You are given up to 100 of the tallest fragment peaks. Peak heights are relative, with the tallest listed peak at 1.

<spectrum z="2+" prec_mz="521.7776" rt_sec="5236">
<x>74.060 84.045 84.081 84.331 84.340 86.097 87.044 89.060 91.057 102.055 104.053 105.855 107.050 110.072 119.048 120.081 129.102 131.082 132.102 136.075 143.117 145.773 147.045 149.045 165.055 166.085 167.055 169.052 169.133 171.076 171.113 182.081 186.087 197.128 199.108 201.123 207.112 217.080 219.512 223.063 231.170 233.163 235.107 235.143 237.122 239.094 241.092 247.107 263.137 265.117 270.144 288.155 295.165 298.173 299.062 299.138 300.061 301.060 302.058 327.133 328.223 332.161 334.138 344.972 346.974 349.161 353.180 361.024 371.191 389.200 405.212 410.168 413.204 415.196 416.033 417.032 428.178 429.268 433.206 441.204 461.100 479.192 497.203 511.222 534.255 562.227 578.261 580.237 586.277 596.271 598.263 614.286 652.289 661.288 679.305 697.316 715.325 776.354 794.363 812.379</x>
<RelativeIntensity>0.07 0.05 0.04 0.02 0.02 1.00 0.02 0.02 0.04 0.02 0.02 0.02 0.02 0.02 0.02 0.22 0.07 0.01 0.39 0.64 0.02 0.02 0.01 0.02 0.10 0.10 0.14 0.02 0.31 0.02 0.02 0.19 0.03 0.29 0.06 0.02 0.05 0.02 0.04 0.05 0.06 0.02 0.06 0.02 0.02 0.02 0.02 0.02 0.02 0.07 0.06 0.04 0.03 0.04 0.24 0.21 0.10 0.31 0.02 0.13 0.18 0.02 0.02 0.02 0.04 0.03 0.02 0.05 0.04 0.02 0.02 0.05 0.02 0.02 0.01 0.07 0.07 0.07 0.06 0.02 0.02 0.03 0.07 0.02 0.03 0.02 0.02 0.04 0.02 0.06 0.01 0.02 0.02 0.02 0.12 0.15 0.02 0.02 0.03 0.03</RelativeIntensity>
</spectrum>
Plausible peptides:
#1 YYTSVTPVL, probability 99%
Molecular formula: C50H75N9O15
Calculated mass: 1041.5383 Da
Share of listed intensity explained: 57%
Organism: Homo sapiens
Neutral mass: 1041.541 Da
Order not fixed by the main ion series: S4-V5
Labelled peaks: 74.06 imm(T), 86.10 imm(L/I), 132.10 y1, 136.08 imm(Y), 169.13 int(PV-CO), 171.11 int(TP-CO), 197.13 int(PV), 199.11 int(TP), 201.12 int(VT), 231.17 y2, 237.12 int(YT-CO), 247.11 int(YT-H2O), 265.12 int(YT), 270.14 int(TSV-H2O), 288.16 int(TSV), 298.17 int(VTP), 299.14 a2, 327.13 b2, 328.22 y3, 389.20 int(TSVT), 410.17 b3-H2O, 428.18 b3, 429.27 y4, 497.20 b4-H2O, 596.27 b5-H2O, 614.29 b5, 697.32 b6-H2O, 715.33 b6, 794.36 b7-H2O, 812.38 b7

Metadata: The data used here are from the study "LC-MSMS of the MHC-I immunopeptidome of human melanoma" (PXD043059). The sample derives from Homo sapiens. Experimental condition: extract: MHC class I immunoprecipitated peptides. The samples were not digested with a protease. Run on orbitrap.